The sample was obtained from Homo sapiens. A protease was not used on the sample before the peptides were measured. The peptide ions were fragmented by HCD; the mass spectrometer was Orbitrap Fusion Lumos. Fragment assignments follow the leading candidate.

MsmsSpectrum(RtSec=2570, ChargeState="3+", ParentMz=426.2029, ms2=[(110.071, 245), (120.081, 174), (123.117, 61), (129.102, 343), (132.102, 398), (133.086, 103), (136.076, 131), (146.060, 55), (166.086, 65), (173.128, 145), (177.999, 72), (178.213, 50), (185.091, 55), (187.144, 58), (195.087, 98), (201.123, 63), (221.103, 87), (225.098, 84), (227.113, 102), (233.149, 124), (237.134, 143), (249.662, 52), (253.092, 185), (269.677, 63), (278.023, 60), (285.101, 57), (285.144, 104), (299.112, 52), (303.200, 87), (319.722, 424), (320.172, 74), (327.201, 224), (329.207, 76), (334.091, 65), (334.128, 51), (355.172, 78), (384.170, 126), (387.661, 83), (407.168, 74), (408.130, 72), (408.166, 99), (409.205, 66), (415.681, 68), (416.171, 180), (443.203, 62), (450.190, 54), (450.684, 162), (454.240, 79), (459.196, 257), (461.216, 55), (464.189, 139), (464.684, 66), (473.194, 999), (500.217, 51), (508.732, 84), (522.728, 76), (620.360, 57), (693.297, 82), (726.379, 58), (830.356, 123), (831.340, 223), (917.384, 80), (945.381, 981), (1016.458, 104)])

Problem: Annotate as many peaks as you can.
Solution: 132.102 y1, 233.149 y2, 253.092 b2, 387.661 b6 2+, 831.340 b7, 416.171 b7 2+, 945.381 b8, 473.194 b8 2+, 522.728 b9 2+, 407.168 b7-H2O 2+, 464.189 b8-H2O 2+, 464.684 b8-NH3 2+, 225.098 a2, 917.384 a8, 173.128 internal-VT-CO, 201.123 internal-VT, 320.172 internal-RY, 110.071 imm. H, 136.076 imm. Y

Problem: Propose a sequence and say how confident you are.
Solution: DHDRYSGNVTI
Posterior probability: 0.99

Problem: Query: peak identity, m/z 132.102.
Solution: The peak at m/z 132.102 is assigned to y1, which represents the last residue (I), charge 1+.

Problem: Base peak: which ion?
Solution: Peak m/z 473.194 -> b8 2+: the first 8 residues (DHDRYSGN), charge 2+.